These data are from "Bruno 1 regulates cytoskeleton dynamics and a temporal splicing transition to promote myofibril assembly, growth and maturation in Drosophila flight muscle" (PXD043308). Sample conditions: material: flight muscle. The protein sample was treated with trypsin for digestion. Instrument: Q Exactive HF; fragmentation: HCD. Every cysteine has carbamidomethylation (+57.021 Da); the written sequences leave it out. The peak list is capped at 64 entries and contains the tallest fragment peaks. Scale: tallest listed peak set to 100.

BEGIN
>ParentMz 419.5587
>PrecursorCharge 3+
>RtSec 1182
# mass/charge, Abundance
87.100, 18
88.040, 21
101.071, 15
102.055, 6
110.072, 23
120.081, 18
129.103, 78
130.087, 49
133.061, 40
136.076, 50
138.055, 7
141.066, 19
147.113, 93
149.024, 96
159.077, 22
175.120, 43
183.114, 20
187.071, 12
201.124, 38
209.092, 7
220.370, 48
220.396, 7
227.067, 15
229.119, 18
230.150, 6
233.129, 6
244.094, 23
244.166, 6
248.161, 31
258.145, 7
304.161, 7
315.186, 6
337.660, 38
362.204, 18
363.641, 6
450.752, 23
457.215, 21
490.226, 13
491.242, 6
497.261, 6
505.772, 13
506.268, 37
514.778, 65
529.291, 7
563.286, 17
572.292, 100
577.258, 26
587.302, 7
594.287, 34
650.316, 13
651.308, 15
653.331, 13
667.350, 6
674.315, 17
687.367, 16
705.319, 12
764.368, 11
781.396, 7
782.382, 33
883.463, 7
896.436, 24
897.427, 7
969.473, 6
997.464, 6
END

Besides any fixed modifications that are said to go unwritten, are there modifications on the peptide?
No, none.

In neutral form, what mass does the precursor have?
1255.654 Da, found by subtracting 1.00728 from the m/z and multiplying the difference by 3.

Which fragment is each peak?
88.040 [immonium D]; 101.071 [immonium Q]; 102.055 [immonium E]; 129.103 [y1-H2O]; 130.087 [y1-NH3]; 147.113 [y1]; 201.124 [a2]; 229.119 [b2]; 230.150 [y2-H2O]; 248.161 [y2]; 362.204 [y3]; 450.752 [y8^2]; 457.215 [internal DQGR]; 491.242 [y4]; 505.772 [y9-H2O^2]; 506.268 [y9-NH3^2]; 514.778 [y9^2]; 563.286 [y10-H2O^2]; 572.292 [y10^2]; 667.350 [b6]; 687.367 [y6]; 883.463 [y8-NH3]

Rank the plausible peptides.
IDQGRPVENTK (0.99)

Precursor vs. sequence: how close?
A theoretical m/z of 419.5580 puts the error at +1.8 ppm.

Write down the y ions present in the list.
y1, y2, y3, y4, y6, y8, y9 and y10.

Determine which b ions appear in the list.
b2 and b6.